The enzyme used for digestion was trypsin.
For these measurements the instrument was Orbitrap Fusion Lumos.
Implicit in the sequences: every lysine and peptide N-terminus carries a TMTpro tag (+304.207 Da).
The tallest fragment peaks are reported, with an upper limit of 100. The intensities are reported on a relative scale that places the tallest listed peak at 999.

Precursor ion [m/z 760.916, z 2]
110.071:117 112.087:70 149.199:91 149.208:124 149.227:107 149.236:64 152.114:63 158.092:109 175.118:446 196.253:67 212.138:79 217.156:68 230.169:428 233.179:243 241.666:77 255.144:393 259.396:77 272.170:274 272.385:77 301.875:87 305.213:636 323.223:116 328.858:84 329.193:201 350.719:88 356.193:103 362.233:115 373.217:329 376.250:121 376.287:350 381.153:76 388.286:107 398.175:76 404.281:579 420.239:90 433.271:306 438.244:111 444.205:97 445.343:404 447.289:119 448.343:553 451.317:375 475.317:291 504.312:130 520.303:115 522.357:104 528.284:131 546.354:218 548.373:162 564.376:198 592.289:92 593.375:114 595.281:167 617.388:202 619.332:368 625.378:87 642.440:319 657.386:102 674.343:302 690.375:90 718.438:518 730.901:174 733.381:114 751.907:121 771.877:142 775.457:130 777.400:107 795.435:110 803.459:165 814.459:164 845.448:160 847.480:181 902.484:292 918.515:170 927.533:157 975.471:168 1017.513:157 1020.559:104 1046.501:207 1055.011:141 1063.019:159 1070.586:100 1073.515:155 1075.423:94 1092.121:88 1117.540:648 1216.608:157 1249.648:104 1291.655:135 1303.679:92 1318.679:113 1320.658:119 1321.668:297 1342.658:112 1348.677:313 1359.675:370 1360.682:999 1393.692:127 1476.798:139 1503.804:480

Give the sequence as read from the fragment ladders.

The precursor at m/z 760.916, charge 2+, has a neutral mass of 1519.817 Da.

y series, C-terminal residue first, counted from water plus a proton (19.018):
y1 175.118: +156.100 = R
y2 272.170: +97.052 = P
y3 373.217: +101.047 = T
y(n) 674.343: +301.126 = a gap (could be D + W, in either order)
y(n) 975.471: +301.128 = a stretch of undetermined residues
y(n) 1046.501: +71.030 = A
y(n) 1117.540: +71.039 = A
Between the last y ion and the whole peptide (MH+): 403.28 = V with the terminal +304.21

The b series goes from the N-terminus, and its starting value is a proton (1.007):
b1 404.281: +403.274 = V with the terminal +304.21
b2 475.317: +71.036 = A
b3 546.354: +71.037 = A
b4 617.388: +71.034 = A
b5 718.438: +101.050 = T
b6 847.480: +129.042 = E
b7 918.515: +71.035 = A
b(n) 1249.648: +331.133 = a stretch of undetermined residues
Subtracting water and the last b ion from MH+: 253.17 = a gap (could be P + R, in either order)

The complement of y 373.217 lies 230.10 from b 918.515: a gap (could be E + T, or M + V, in either order)

Combined: VAAATEA[gap 230.10]TPR. These steps give only the mass of each gap.

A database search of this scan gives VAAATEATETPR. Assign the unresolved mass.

TE weighs 230.090, for the gap of 230.10.
The whole peptide comes to 1519.817 Da, against 1519.817 measured.

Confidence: confident, 99%
Marked peaks:
112.087	imm(R-NH3)
158.092	y1-NH3
175.118	y1
255.144	y2-NH3
272.170	y2
305.213	tag ion
356.193	y3-NH3
373.217	y3
376.287	a1
404.281	b1
444.205	y8-NH3++
475.317	b2
546.354	b3
617.388	b4
674.343	y6
718.438	b5
751.907	prec-H2O++
847.480	b6
918.515	b7
975.471	y9
1046.501	y10
1117.540	y11
1249.648	b10